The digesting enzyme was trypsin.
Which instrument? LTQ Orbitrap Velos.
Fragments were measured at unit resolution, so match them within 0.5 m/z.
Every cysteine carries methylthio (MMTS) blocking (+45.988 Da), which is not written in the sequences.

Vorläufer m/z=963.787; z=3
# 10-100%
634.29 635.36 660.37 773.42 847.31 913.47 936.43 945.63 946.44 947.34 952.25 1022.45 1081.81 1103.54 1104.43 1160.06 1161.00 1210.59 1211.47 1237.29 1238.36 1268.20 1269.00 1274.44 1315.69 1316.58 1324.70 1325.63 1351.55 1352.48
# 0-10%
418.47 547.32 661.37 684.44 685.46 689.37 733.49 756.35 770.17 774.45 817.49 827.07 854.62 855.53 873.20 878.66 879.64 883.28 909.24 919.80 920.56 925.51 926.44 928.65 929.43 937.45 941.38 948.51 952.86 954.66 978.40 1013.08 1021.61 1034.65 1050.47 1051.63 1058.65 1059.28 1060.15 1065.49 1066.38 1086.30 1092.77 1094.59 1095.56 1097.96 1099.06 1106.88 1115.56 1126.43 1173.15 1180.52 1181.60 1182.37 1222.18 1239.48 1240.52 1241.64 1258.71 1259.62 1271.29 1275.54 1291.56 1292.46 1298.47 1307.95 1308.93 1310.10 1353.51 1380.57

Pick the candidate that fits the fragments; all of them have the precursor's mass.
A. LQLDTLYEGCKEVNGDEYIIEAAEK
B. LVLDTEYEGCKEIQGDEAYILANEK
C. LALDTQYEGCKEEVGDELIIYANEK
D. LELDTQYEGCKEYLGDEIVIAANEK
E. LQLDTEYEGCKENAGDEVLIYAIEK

LQLDTLYEGCKEVNGDEYIIEAAEK, option A.

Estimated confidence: high
Ion assignments: 1324.70: y23^2, 1103.54: y19^2, 1268.20: y22^2, 1210.59: y21^2, 660.37: y6, 1022.45: y18^2, 1160.06: y20^2, 936.43: y8, 1351.55: y12, 1352.48: y12 13C, 773.42: y7, 1315.69: y23-H2O^2, 847.31: b7, 770.17: b13^2, 684.44: b6, 1065.49: y9, 937.45: y8 13C, 1180.52: y10, 661.37: y6 13C, 774.45: y7 13C, 1066.38: y9 13C, 1115.56: b19^2, 1181.60: y10 13C, 547.32: y5, 756.35: y7-NH3, 685.46: b6 13C